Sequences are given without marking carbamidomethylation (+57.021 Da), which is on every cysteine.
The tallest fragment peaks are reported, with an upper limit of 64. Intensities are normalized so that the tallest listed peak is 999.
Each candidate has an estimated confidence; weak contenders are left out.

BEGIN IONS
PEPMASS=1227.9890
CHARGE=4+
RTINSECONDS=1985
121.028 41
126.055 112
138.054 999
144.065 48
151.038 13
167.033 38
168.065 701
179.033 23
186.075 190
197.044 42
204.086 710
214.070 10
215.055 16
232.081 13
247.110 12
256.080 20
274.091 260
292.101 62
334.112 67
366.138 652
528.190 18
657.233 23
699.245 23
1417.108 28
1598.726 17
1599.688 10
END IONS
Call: unknown
Measured neutral mass: 4907.927 Da

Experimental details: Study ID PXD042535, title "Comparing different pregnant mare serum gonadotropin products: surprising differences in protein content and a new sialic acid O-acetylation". Sample from Equus caballus. Protein cleavage by trypsin. The measurements were made on Q Exactive.